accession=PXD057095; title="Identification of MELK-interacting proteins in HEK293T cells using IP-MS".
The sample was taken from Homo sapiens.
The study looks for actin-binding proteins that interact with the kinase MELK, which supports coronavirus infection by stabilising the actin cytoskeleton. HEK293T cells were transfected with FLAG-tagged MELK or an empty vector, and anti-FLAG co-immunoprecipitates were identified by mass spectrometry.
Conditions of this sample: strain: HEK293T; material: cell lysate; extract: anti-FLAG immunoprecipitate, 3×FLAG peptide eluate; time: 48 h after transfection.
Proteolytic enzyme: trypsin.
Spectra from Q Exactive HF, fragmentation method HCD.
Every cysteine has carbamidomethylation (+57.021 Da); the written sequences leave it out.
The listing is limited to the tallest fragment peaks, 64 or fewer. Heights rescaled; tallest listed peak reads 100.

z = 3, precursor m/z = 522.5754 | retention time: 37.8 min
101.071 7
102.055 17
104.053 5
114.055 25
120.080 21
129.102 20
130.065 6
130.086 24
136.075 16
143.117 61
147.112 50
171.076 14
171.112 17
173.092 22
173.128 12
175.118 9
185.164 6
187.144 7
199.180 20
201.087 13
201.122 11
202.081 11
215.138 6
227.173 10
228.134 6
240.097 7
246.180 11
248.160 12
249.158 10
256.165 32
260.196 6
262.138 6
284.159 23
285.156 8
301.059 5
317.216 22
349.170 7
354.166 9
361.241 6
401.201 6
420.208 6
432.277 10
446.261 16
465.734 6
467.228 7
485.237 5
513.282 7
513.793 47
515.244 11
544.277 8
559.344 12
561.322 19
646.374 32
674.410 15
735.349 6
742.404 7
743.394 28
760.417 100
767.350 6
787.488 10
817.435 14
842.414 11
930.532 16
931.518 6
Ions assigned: 147.112 (y1+ +K); 262.138 (y2+ +D); 349.170 (y3+ +S); 420.208 (y4+ +A); 735.349 (y7+ +DVT); 202.081 (b2+ +SN); 129.102 (y1-H2O+); 130.086 (y1-NH3+); 102.055 (imm(E))
Candidate peptides:
1) SNNWSLEDVTASDK 90%
Monoisotopic mass: 1564.7005 Da
Matched intensity: 15%
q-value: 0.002
Protein's organism: Homo sapiens